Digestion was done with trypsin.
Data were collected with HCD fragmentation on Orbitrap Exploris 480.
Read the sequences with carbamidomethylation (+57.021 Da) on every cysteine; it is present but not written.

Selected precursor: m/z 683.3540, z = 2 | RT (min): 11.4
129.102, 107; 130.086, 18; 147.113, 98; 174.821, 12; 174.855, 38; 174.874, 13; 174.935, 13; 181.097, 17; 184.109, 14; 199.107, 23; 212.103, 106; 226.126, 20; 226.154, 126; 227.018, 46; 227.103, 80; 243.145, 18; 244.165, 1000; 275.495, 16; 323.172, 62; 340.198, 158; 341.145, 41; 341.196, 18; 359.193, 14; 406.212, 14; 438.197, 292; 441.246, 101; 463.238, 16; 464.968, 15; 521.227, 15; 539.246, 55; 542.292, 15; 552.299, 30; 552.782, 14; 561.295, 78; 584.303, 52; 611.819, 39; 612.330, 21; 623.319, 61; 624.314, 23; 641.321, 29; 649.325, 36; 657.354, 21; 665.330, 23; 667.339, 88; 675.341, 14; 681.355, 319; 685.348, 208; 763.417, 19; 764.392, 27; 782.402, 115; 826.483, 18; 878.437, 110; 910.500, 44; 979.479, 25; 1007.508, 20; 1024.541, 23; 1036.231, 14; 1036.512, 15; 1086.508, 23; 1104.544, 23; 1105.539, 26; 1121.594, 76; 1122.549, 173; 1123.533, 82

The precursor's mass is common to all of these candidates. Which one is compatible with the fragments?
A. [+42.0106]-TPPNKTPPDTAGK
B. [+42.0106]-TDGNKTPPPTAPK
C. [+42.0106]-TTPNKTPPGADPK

The answer is [+42.0106]-TTPNKTPPGADPK, option C. The number of matched b and y ions is 4 for A, 4 for B and 14 for C.

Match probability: 99%
Assigned peaks:
129.10 y1-H2O+
130.09 y1-NH3+
147.11 y1+
181.10 int(TP-H2O)
184.11 int(PN-CO)
199.11 int(TP)
212.10 int(PN)
226.15 y2-H2O+
227.10 b2-H2O+
243.15 int(NK)
244.17 y2+
323.17 int(PPGA)
340.20 int(PNK)
341.15 int(PGAD)
359.19 y3+
438.20 b4-H2O+
441.25 int(TPNK)
552.30 y11-H2O++
552.78 y11-NH3++
561.30 y11++
584.30 b5+
611.82 y12++
657.35 a6+
667.34 b6-H2O+
681.36 y7+
685.35 b6+
764.39 b7-H2O+
782.40 b7+
910.50 y9+
1007.51 b10+
1024.54 y10+
1121.59 y11+
1122.55 b11+